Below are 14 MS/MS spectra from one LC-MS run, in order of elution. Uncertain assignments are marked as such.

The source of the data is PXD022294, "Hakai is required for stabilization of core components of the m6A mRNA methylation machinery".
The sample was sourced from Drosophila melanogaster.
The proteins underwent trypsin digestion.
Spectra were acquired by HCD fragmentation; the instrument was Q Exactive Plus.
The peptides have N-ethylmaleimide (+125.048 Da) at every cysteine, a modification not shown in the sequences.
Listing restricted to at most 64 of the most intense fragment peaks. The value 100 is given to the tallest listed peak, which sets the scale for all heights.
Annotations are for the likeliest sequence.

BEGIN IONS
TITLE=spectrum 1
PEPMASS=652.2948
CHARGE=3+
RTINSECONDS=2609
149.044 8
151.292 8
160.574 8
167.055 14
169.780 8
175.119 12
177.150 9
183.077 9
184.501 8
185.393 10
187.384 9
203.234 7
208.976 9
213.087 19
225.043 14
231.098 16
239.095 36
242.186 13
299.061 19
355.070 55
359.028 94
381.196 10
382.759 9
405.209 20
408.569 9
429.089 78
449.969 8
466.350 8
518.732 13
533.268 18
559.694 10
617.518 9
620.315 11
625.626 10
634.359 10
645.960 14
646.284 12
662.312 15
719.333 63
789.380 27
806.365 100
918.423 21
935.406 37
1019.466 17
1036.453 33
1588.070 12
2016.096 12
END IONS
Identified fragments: y1 (175.119), y3 (405.209), y4 (533.268), y5 (662.312), y6 (719.333), y7 (806.365), y8 (935.406), y9 (1036.453), y9++ (518.732), b2 (242.186), b7 (789.380), b8 (918.423), b9 (1019.466), precursor-H2O+++ (645.960), precursor-NH3+++ (646.284), internal ET-H2O (213.087), internal ET (231.098)
Top candidate: LKM[Oxidation]GDEVETESGEQTER at M+1 [99%]
Modifications: oxidation on M3 | Intensity explained: 46%

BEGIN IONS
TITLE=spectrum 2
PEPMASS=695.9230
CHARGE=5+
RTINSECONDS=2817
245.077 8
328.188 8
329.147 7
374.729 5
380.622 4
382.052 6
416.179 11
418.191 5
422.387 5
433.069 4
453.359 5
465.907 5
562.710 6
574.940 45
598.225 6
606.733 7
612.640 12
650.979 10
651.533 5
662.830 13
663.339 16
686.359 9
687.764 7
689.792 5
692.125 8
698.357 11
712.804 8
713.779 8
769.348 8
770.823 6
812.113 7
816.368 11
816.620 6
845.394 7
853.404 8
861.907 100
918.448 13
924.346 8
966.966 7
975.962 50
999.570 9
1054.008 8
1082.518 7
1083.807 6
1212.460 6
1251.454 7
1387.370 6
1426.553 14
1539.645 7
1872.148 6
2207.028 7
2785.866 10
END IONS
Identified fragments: y12++ (662.830), y13++ (698.357), y13+++ (465.907), y16++ (861.907), y16+++ (574.940), y17++ (918.448), y17+++ (612.640), y18++ (975.962), y18+++ (650.979), y20++ (1054.008), y21++ (1082.518), b3 (328.188), b15++ (712.804), y16-NH3++ (853.404), y18-H2O++ (966.966), precursor-NH3^5 (692.125), internal DE (245.077), internal GGVD (329.147)
Top candidate: VIDEENGHGNASSGGVDLPDDAHGSHSQAHAHKK at M+2 [85%]
Modifications: none | Intensity explained: 57% | From protein: Uncharacterized protein DmX (Rbcn-3A, Q24593)

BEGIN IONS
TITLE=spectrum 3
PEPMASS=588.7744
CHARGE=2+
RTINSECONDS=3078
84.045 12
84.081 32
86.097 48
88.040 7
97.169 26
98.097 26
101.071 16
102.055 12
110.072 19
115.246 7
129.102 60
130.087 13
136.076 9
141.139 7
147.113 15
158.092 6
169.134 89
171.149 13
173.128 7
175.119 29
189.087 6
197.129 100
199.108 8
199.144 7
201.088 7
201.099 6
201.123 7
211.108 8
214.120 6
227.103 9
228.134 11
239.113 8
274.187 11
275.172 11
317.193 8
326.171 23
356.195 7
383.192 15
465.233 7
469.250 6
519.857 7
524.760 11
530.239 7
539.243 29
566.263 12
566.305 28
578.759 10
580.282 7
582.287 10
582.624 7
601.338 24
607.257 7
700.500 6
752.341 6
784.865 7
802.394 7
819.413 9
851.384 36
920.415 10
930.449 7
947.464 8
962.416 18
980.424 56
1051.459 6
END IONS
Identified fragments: y1 (147.113), y2 (275.172), y4 (469.250), y5 (566.305), y7 (851.384), y8 (980.424), y9 (1051.459), b2 (197.129), b3 (326.171), b4 (383.192), y1-H2O (129.102), y1-NH3 (130.087), y8-H2O (962.416), a1 (98.097), a2 (169.134), internal AE (201.088), imm. E-H2O (84.045), imm. K-NH3 (84.081), imm. Q (101.071), imm. E (102.055), imm. H (110.072)
Top candidate: [Delta:H(2)C(2)]-VAEGCPGHQK [75%]

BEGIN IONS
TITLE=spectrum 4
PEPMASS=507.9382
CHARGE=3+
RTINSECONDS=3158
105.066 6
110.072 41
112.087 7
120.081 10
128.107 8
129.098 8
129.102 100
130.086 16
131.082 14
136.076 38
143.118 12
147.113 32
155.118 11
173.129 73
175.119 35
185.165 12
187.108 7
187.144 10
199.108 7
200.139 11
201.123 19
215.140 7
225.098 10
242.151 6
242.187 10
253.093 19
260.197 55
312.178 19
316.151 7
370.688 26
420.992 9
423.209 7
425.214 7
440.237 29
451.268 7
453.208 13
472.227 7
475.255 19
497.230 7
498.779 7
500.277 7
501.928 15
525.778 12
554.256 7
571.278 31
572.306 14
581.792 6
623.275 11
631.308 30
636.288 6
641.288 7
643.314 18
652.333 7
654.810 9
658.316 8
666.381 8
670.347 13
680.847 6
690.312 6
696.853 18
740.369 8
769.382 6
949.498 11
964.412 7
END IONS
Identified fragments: y1 (147.113), y2 (260.197), y5 (666.381), y8 (949.498), y8++ (475.255), y9++ (525.778), y13++ (696.853), b2 (200.139), b6 (572.306), b12++ (631.308), y1-H2O (129.102), y1-NH3 (130.086), y2-H2O (242.187), b7-NH3 (652.333), precursor-NH3+++ (501.928), internal PGEYKD (690.312), imm. Y (136.076)
Top candidate: KAVGDTPGEYKDLK at M+1 [99%]
Modifications: none | Intensity explained: 39%

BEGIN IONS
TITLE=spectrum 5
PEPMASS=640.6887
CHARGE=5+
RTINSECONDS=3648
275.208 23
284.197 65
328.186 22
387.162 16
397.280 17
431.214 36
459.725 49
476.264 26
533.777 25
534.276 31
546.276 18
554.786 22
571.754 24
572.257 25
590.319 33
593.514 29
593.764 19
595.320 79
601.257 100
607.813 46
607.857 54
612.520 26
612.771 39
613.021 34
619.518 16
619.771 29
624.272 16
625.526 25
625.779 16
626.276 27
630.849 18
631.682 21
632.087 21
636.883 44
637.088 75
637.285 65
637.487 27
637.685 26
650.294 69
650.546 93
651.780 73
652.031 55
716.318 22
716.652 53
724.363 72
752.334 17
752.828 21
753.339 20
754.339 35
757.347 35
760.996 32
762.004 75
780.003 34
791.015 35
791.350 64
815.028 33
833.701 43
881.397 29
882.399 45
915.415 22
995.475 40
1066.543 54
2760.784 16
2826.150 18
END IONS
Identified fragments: y5 (595.320), y6 (724.363), y7++ (431.214), y8++ (459.725), y21+++ (716.318), y22+++ (762.004), y23+++ (791.015), y25+++ (833.701), b3 (387.162), b5 (601.257), b7 (757.347), b9 (915.415), b23+++ (760.996), b24+++ (780.003), precursor-H2O^5 (636.883), precursor-NH3^5 (637.088), precursor-NH3^5 isotope (637.285), precursor-NH3^5 2nd isotope (637.487), precursor-NH3^5 3rd isotope (637.685), y21+++ isotope (716.652), y23+++ isotope (791.350)
Top candidate: RDDVDVGASHDDSERGGTPGAGEGHEGYVTR at M+1 [90%]
Modifications: none | Intensity explained: 42%

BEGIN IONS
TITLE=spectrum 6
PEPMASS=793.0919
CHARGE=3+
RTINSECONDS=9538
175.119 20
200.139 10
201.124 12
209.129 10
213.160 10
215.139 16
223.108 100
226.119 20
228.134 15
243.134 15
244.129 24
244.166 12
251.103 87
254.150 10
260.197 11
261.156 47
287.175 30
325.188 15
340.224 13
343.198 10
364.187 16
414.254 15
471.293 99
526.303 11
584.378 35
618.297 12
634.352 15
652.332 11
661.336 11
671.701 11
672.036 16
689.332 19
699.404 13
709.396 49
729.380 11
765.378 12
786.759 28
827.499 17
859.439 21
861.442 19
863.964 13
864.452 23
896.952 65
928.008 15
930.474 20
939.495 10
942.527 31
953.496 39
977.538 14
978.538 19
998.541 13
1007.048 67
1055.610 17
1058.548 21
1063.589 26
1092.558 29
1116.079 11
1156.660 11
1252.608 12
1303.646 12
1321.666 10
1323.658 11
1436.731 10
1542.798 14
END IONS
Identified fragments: y2 (261.156), y4 (471.293), y5 (584.378), y6 (699.404), y7 (827.499), y7++ (414.254), y8 (942.527), y9 (1055.610), y10 (1156.660), y15++ (863.964), y16++ (928.008), y17++ (978.538), y18++ (1007.048), y18+++ (671.701), y19++ (1063.589), y19+++ (709.396), b2 (251.103), b3 (364.187), b7 (765.378), b8 (864.452), b9 (977.538), b10 (1092.558), b12 (1321.666), b12++ (661.336), b16++ (896.952), b17++ (953.496), y2-NH3 (244.129), y11-NH3++ (634.352), y18-NH3++ (998.541), b12-H2O (1303.646), b12-H2O++ (652.332), a2 (223.108), precursor-H2O+++ (786.759), internal LN-CO (200.139), internal VL (213.160), internal TL (215.139), internal LN (228.134), internal PLN (325.188), internal KDV (343.198), y18+++ isotope (672.036)
Top candidate: SYIGTKDVLDQTLDKDIPLNK at M+1 [99%]
Modifications: none | Intensity explained: 75% | From protein: Nucleosome-remodeling factor subunit NURF301 (E(bx), Q9W0T1)

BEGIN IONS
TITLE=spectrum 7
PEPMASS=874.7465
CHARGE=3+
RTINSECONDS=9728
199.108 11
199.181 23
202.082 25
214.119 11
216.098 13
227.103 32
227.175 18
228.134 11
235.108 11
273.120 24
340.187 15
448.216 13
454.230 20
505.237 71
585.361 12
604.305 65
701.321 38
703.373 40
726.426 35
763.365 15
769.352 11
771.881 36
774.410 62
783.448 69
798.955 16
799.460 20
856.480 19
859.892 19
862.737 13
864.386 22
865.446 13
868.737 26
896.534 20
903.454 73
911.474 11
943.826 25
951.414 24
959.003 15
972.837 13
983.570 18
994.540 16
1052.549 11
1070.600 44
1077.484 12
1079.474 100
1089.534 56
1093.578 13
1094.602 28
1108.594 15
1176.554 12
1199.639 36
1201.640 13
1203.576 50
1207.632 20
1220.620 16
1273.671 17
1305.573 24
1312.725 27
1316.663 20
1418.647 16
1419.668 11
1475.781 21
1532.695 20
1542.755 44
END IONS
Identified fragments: y4 (448.216), y5 (505.237), y6 (604.305), y7 (703.373), y8 (774.410), y9 (903.454), y10 (1089.534), y11 (1203.576), y12 (1316.663), y14 (1542.755), y14++ (771.881), b6 (701.321), b7 (864.386), b8 (951.414), b9 (1079.474), b11 (1305.573), b12 (1418.647), b13 (1532.695), b14++ (859.892), y4-NH3++ (216.098), y14-NH3++ (763.365), precursor-NH3+++ (868.737), internal PE-CO (199.108), internal GSG (202.082), internal PE (227.103), internal LN (228.134), internal PEL (340.187), internal PELN (454.230), internal PELNWE (769.352)
Top candidate: VRDTNDYSQPELNWEAVVGSGER at M+1 [99%]
Modifications: none | Intensity explained: 58% | From protein: Teneurin-m (Ten-m, O61307)

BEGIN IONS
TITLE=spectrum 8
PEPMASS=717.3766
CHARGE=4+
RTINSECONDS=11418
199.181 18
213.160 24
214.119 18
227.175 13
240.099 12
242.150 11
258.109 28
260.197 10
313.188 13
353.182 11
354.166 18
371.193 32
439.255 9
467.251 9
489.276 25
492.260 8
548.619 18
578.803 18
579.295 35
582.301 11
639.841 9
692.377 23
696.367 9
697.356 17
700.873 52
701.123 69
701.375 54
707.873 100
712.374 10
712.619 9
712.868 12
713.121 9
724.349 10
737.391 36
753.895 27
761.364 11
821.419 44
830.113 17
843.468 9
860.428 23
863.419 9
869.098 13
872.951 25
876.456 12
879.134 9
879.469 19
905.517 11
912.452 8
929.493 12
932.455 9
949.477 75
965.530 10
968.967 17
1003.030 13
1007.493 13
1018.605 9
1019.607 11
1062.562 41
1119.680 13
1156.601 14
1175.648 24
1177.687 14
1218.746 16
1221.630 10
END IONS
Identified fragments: y2 (260.197), y8++ (489.276), y11++ (639.841), y12++ (697.356), y13++ (753.895), y14+++ (548.619), y15++ (872.951), y15+++ (582.301), y16++ (929.493), y17++ (1003.030), b6 (761.364), b7 (860.428), b8 (1007.493), b10 (1221.630), b22+++ (869.098), precursor-CH4SO++++ (700.873), precursor-H2O++++ (712.374), precursor-NH3++++ (712.619), precursor-CH4SO++++ isotope (701.123), precursor-CH4SO++++ 2nd isotope (701.375), precursor-NH3++++ isotope (712.868), precursor-NH3++++ 2nd isotope (713.121)
Top candidate: NM[Oxidation]RETLVFLTHLDSVDTDRIMTLK at M+2 [90%]
Modifications: oxidation on M2 | Intensity explained: 35% | From protein: Exportin-1 (emb, Q9TVM2)

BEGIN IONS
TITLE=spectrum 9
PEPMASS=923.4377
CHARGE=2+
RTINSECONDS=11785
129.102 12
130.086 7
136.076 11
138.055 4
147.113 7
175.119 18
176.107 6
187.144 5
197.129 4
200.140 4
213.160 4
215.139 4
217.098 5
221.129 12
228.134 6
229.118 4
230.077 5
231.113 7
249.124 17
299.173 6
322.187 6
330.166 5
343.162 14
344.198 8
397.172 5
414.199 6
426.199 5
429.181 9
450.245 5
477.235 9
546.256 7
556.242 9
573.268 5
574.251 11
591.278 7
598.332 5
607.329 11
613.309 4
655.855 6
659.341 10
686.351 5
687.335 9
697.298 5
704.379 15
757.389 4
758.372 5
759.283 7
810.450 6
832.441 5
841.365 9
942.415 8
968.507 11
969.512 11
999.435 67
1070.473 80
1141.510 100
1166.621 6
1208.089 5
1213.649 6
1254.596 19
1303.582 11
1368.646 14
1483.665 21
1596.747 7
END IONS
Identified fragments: y1 (175.119), y2 (322.187), y3 (450.245), y4 (613.309), y5 (841.365), y6 (942.415), y7 (999.435), y8 (1070.473), y9 (1141.510), y10 (1254.596), y11 (1368.646), y12 (1483.665), y13 (1596.747), b2 (249.124), b4 (477.235), b5 (591.278), b2-H2O (231.113), b3-H2O (344.198), b5-H2O (573.268), b5-NH3 (574.251), b6-H2O (686.351), b6-NH3 (687.335), b7-H2O (757.389), b7-NH3 (758.372), a2 (221.129), internal TI-CO (187.144), internal TI-H2O (197.129), internal NL-CO (200.140), internal TI (215.139), internal NL (228.134), internal ID (229.118), internal DN (230.077), internal NLA (299.173), internal TID (330.166), internal IDN (343.162), internal DNLA (414.199), imm. Y (136.076)
Top candidate: FTIDNLAAGTCYQFR at M+1 [99%]
Modifications: only the fixed ones | Intensity explained: 73%

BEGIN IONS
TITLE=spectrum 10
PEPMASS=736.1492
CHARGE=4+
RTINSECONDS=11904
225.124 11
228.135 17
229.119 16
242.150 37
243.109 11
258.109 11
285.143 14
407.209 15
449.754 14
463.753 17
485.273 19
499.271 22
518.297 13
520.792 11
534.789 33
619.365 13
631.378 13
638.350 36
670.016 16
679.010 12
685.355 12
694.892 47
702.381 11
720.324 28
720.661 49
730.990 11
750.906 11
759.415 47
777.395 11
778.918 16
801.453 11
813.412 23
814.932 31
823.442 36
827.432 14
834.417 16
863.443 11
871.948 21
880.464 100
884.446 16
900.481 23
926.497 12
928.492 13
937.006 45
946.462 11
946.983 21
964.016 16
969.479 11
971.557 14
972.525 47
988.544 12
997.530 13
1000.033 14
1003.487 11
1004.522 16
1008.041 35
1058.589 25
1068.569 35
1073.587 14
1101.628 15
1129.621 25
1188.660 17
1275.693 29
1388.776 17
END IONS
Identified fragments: y4 (518.297), y5 (631.378), y8 (988.544), y9 (1101.628), y10 (1188.660), y11 (1275.693), y11++ (638.350), y12 (1388.776), y12++ (694.892), y13++ (759.415), y14++ (823.442), y15++ (880.464), y16++ (937.006), y17++ (972.525), y18++ (1008.041), y24+++ (900.481), b2 (242.150), b7 (813.412), b7++ (407.209), b8 (926.497), b8++ (463.753), b9 (997.530), b9++ (499.271), b10 (1068.569), b10++ (534.789), y13-NH3++ (750.906), y14-NH3++ (814.932), y15-NH3++ (871.948), y16-NH3++ (928.492), y17-NH3++ (964.016), b2-NH3 (225.124), internal LN (228.135), internal NQ (243.109), internal EQ (258.109)
Top candidate: LQGKEQELAALNQELSSLNDKLTLER at M+1 [98%]
Modifications: none | Intensity explained: 65% | From protein: Aluminum tubes, isoform G (alt, Q960Y8)

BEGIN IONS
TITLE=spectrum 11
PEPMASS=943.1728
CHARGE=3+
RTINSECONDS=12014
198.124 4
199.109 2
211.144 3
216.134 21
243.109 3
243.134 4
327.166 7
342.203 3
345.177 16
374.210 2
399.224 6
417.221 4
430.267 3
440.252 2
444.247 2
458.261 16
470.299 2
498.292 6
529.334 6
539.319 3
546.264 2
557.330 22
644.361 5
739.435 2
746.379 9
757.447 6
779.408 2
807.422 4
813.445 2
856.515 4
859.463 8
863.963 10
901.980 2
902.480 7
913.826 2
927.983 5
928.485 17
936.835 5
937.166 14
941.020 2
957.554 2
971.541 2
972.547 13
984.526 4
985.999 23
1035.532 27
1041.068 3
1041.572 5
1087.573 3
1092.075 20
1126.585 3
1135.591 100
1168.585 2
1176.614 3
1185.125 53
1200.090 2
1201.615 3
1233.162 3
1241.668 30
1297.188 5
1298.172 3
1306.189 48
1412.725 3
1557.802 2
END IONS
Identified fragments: y3 (417.221), y4 (546.264), y6 (746.379), y7 (859.463), y8 (972.547), y9 (1087.573), y10 (1201.615), y13++ (807.422), y14++ (863.963), y15++ (928.485), y16++ (985.999), y17++ (1035.532), y18++ (1092.075), y19++ (1135.591), y20++ (1185.125), y21++ (1241.668), y22++ (1306.189), y23+++ (913.826), b2 (216.134), b3 (345.177), b4 (458.261), b5 (557.330), b6 (644.361), b7 (757.447), b8 (856.515), b9 (971.541), b14++ (813.445), b16++ (927.983), b17++ (984.526), b18++ (1041.068), y19-H2O++ (1126.585), y20-NH3++ (1176.614), y21-NH3++ (1233.162), y22-H2O++ (1297.188), b2-H2O (198.124), b2-NH3 (199.109), b3-H2O (327.166), b4-H2O (440.252), b5-H2O (539.319), b7-H2O (739.435), a4 (430.267), a5 (529.334), precursor-H2O+++ (936.835), precursor-NH3+++ (937.166), internal QN (243.109), internal EL (243.134), internal ELV (342.203), internal KELV (470.299), b18++ isotope (1041.572)
Top candidate: SKELVSLVDELRQQNDLLSLENQR at M+1 [99%]
Modifications: none | Intensity explained: 92%

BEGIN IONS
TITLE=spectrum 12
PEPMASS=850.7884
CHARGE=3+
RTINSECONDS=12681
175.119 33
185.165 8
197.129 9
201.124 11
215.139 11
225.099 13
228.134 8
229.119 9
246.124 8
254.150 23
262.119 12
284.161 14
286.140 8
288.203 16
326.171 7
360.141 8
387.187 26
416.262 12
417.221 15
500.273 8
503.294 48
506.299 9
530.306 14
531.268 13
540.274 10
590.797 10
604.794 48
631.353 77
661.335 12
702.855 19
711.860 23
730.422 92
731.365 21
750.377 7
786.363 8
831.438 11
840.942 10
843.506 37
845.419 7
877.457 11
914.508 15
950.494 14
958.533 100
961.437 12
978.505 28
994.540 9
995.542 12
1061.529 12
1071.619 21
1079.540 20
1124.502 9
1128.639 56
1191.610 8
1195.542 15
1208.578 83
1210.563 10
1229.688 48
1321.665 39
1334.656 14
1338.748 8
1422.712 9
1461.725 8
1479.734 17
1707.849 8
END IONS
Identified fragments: y1 (175.119), y2 (288.203), y3 (416.262), y4 (503.294), y5 (631.353), y6 (730.422), y7 (843.506), y8 (958.533), y9 (1071.619), y10 (1128.639), y11 (1229.688), b2 (284.161), b6 (750.377), b8 (950.494), b9 (1079.540), b9++ (540.274), b10 (1208.578), b10++ (604.794), b11 (1321.665), b11++ (661.335), b12 (1422.712), b12++ (711.860), b13 (1479.734), b15 (1707.849), b7-H2O (831.438), b9-H2O (1061.529), b9-H2O++ (531.268), b12-H2O++ (702.855), b13-H2O (1461.725), b13-H2O++ (731.365), b15-H2O++ (845.419), internal IT-H2O (197.129), internal TV (201.124), internal IT (215.139), internal QV (228.134), internal VE (229.119), internal GID (286.140), internal TEE (360.141), internal TGID (387.187)
Top candidate: [Acetyl]-LQVEHTVTEEITGIDLVQSQIR [40%]

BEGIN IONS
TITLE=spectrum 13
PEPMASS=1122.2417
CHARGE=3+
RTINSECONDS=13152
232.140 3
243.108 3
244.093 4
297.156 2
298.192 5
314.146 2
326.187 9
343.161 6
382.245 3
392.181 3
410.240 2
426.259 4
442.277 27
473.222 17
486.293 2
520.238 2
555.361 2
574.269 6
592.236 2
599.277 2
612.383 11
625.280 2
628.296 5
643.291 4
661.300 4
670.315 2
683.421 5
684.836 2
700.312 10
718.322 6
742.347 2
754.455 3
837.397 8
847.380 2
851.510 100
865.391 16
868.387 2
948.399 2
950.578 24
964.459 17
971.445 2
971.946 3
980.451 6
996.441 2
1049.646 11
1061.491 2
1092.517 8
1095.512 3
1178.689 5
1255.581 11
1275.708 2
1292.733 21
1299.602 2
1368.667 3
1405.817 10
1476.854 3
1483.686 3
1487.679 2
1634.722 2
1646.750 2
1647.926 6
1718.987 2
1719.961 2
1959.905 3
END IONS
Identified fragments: y11 (1292.733), y13 (1476.854), y15 (1719.961), b4 (592.236), b7 (948.399), b8 (1061.491), y11-NH3 (1275.708), b22-NH3++ (1299.602)
Top candidate: YCSLIDQIPAMHFNEIAGFQPNTFLKLK at M+1 [60%]

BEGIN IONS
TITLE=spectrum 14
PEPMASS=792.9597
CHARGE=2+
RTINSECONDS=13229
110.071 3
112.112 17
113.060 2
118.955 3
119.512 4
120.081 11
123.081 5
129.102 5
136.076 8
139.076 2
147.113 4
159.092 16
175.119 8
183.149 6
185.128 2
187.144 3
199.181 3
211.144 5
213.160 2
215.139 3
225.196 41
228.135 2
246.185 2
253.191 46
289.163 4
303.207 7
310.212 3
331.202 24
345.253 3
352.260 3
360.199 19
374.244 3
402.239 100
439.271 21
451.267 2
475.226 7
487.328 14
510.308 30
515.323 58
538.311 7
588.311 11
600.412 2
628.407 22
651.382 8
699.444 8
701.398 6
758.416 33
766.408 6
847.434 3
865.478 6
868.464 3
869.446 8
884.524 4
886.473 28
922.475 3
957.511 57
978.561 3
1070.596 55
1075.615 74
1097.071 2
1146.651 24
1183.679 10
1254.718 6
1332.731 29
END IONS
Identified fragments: y1 (175.119), y3 (451.267), y5 (651.382), y6 (766.408), y7 (865.478), y8 (978.561), y9 (1075.615), y9++ (538.311), y10 (1146.651), y11 (1332.731), b2 (253.191), b3 (439.271), b4 (510.308), a1 (112.112), a2 (225.196), internal PIV (310.212), imm. Y (136.076), imm. W (159.092)
Top candidate: [Delta:H(2)C(2)]-LLWAPIVDSLYIR [85%]
Modifications: an acetaldehyde adduct on the N-terminus | Intensity explained: 38%